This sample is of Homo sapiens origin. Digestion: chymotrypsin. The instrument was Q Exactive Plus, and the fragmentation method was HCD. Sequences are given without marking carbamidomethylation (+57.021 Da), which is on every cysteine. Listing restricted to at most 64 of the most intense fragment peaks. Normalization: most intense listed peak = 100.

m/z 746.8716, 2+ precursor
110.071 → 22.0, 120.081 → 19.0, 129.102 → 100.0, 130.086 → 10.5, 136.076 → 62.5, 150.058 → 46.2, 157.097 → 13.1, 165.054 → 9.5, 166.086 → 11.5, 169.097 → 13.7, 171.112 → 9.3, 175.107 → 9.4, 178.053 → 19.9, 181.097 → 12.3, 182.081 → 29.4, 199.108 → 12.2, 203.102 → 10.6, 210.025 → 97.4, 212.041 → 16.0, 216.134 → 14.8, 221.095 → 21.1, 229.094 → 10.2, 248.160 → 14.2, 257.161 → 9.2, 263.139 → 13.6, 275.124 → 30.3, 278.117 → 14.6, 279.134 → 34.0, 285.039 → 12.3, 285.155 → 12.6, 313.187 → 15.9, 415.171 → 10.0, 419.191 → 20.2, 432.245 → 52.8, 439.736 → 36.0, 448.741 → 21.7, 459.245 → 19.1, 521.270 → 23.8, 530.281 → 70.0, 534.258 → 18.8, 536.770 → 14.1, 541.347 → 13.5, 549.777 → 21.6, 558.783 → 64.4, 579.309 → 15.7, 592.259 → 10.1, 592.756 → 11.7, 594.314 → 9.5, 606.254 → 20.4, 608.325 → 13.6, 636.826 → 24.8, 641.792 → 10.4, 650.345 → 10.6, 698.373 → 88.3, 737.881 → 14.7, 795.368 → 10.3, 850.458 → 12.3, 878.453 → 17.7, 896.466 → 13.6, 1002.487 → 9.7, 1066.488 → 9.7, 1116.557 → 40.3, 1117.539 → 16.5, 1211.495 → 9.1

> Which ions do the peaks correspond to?
150.058: y1 +M; 221.095: y2 +A; 278.117: y3 +G; 795.368: y8; 275.124: b2 +HH; 459.245: b4 +AL; 530.281: b5 +A; 698.373: b7 +PA; 896.466: b9 +PT; 448.741: b9(2+); 1116.557: b11 +YG; 558.783: b11(2+); 636.826: b13(2+) +VG; 878.453: b9-H2O; 439.736: b9-H2O(2+); 521.270: b10-H2O(2+); 549.777: b11-H2O(2+); 129.102: internal GV-CO; 157.097: internal GV; 169.097: internal AP; 171.112: internal PT-CO; 181.097: internal PT-H2O; 199.108: internal PT; 285.155: internal GVGA; 419.191: internal PTYG; 110.071: imm. H; 136.076: imm. Y

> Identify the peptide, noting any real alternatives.
HHALAPAPTYGVGAM
Reliability: 99%

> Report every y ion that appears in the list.
y1, y2, y3 and y8.

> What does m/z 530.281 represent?
The m/z 530.281 peak is b5, meaning the first 5 residues (HHALA), charge 1+.